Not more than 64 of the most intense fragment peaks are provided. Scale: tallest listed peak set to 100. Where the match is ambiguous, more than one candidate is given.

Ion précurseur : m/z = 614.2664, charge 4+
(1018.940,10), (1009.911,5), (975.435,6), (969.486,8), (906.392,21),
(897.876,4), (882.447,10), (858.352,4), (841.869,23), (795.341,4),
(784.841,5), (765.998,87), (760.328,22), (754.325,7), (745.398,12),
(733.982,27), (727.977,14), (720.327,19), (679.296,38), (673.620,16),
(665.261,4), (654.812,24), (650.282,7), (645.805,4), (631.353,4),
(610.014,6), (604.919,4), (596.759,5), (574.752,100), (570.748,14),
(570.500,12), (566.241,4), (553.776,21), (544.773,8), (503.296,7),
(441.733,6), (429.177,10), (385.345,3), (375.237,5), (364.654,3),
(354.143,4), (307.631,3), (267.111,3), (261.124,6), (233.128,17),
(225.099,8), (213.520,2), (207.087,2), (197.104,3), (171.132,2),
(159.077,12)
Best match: ASPYSHENEMSDHSHNQQISR
Confidence: 0.50
Other contenders: ASPYSHENEMSDHSHNQQLSR [0.50]
These differ only by I and L, which have the same mass.
Measured neutral mass: 2453.036 Da
Ion assignments, assuming the first: 574.752: y19⁴⁺ | 765.998: y19³⁺ | 679.296: y17³⁺ | 654.812: y11²⁺ | 841.869: y14²⁺ | 553.776: y9²⁺ | 906.392: y15²⁺ | 720.327: y12²⁺ | 233.128: int(PY-CO) | 159.077: b2 | 745.398: y6 | 882.447: y7 | 225.099: int(SH) | 969.486: y8 | 544.773: y9-H2O²⁺ | 650.282: y16³⁺ | 503.296: y4 | 754.325: b7-H2O | 441.733: y7²⁺ | 610.014: p-NH3⁴⁺ | 261.124: int(PY) | 1009.911: y17-NH3²⁺ | 784.841: y13²⁺ | 375.237: y3 | 897.876: y15-NH3²⁺ | 631.353: y5 | 645.805: y11-H2O²⁺ | 354.143: int(SHE) | 197.104: int(SH-CO) | 267.111: int(HE) | 207.087: int(SH-H2O)

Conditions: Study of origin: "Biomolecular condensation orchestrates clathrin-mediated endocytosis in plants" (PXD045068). Source species: Arabidopsis thaliana. The study asks how the disordered TPLATE complex subunits AtEH1 and AtEH2 drive biomolecular condensation during clathrin-mediated endocytosis in plants. Proximity labelling with AtEH1 fused to TurboID in Arabidopsis cell suspension cultures identified proximal proteins, compared against a large set of TurboID experiments with unrelated baits. Recorded for this sample: strain: PSB-D; material: cell suspension culture. Digest: trypsin. What were the spectra measured on? Q Exactive.